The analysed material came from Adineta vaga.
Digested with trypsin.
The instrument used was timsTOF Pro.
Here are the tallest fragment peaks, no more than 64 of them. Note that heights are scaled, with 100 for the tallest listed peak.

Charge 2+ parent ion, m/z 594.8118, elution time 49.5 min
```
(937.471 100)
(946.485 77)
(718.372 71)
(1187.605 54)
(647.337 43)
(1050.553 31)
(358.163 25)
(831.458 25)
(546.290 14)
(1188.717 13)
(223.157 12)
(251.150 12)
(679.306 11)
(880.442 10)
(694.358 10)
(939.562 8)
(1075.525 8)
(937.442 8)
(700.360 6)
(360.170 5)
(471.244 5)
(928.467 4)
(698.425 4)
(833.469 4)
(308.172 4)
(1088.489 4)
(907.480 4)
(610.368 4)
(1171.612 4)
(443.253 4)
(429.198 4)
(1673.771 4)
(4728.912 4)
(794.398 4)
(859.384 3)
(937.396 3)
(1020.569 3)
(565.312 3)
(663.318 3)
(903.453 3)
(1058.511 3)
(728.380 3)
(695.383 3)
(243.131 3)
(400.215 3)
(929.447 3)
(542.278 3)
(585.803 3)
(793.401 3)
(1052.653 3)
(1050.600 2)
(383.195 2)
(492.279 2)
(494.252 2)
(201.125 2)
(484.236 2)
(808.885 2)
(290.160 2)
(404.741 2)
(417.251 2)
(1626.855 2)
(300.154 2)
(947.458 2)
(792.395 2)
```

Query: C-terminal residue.
R, arginine.

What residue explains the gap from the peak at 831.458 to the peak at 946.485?
Peak-to-peak difference 115.027; matches aspartate (D), residue mass 115.027.

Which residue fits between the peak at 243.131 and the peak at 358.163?
The distance between the peaks is 115.032, which fits the residue mass of aspartate (D), 115.027.

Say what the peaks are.
ion	m/z
y(3)	417.251
y(4)	546.290
y(5)	647.337
y(6)	718.372
y(7)	831.458
y(8)	946.485
y(9)	1075.525
b(2)	243.131
b(3)	358.163
b(4)	471.244
b(5)	542.278
y(3)-NH3	400.215
y(6)-H2O	700.360
y(8)-H2O	928.467
y(8)-NH3	929.447
y(9)-NH3	1058.511
a(4)	443.253
precursor-H2O++	585.803
internal-DLA	300.154
internal-EDLA	429.198

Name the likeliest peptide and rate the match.
#1 LEDLATELER (prob. 99%)
Likely co-fragmented peptide: HIGWVWYAR/2 at m/z 594.31, with b(2) 251.150, b(3) 308.172, b(4) 494.252, y(6) 880.442, y(7) 937.471, y(8) 1050.553